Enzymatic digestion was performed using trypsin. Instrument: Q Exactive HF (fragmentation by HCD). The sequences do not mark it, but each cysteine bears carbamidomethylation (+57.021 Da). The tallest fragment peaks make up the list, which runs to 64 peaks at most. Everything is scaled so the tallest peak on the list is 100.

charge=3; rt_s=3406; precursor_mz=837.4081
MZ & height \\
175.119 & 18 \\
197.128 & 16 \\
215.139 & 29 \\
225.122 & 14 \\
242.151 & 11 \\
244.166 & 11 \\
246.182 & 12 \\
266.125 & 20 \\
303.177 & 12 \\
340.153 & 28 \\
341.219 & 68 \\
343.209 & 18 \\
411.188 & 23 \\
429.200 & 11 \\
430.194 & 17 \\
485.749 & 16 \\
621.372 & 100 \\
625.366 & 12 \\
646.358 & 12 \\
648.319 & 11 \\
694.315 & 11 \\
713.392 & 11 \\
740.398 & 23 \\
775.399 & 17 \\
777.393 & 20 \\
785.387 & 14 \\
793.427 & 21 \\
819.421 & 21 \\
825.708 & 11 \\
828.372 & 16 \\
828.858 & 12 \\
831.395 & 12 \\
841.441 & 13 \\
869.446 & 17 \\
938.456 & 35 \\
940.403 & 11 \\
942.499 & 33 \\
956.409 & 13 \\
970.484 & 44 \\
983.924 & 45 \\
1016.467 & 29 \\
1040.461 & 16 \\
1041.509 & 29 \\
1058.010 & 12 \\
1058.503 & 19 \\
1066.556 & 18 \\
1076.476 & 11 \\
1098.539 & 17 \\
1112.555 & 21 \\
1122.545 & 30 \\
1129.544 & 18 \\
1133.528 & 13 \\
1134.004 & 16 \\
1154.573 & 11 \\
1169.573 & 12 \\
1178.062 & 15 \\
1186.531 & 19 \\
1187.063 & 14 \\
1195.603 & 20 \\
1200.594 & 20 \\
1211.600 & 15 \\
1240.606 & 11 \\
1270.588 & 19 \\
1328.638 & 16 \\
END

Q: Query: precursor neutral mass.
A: Subtract 1.00728 from the m/z and multiply the result by 3: 2509.202 Da.

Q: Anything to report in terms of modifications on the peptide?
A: Yes. Modification entry: deamidation on N20.

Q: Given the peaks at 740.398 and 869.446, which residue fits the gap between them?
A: Subtraction gives 129.048, which matches the residue mass of glutamate (E) (129.043).

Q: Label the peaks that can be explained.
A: 244.166 = y(2); 341.219 = y(3); 485.749 = b(9)++; 625.366 = y(6); 713.392 = b(7); 740.398 = y(7); 831.395 = prec-H2O+++; 841.441 = b(8); 869.446 = y(8); 970.484 = b(9); 1041.509 = b(10); 1076.476 = b(23)-H2O++; 1098.539 = y(11); 1112.555 = b(11); 1134.004 = b(24)++; 1169.573 = b(12); 1240.606 = b(13); 1270.588 = y(13)

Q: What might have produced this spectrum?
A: KAAAEELQEAAGAGDGATEN(deam)GVQPPK
How sure: confident
Other contenders: none in contention

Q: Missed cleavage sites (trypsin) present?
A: Missed cleavage count: 1; located after K1.